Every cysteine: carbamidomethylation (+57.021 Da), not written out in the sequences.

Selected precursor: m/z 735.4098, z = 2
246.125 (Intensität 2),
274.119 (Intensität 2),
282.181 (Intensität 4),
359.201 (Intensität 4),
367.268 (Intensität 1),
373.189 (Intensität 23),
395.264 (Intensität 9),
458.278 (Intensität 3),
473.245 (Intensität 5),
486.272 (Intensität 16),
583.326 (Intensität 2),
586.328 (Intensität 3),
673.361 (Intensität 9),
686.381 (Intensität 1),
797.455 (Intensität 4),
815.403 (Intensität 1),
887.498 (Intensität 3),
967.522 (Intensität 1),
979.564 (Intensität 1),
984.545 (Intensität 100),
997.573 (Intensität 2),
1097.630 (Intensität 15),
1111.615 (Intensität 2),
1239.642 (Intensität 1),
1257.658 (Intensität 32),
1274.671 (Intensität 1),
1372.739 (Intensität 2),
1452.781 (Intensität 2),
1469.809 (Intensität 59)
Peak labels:
- y3, 359.20
- y4, 473.25
- y5, 586.33
- y6, 673.36
- y7, 887.50
- y8, 984.55
- y9, 1097.63
- y10, 1257.66
- b3, 373.19
- b4, 486.27
- b5, 583.33
- b6, 797.46
- b8, 997.57
- b9, 1111.62
- y8-17, 967.52
- y10-18, 1239.64
- b8-18, 979.56
- a4, 458.28
- p, 1469.81
- int IC-28, 246.13
- int IC, 274.12
Top hit: VICIPK[hydroxyisobutyryl]SINPSR [90%]
Mods: hydroxyisobutyrylation on K6
Formula: C64H112N18O19S
Calculated mass: 1468.8072 Da
Mass error: -1.5 ppm
Backbone bonds with an ion: 8 of 11
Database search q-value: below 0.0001
From protein: Aldo-keto reductase family 1 member A1 (Akr1a1, Q9JII6)
Organism: Mus musculus
Measured neutral mass: 1468.805 Da

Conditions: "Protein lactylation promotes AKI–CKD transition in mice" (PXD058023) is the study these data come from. Species of origin: Mus musculus. Conditions of this sample: material: kidney. The protease used was trypsin. The instrument in this experiment was timsTOF Pro. Charge deconvolution was applied to those fragments whose charge was readable.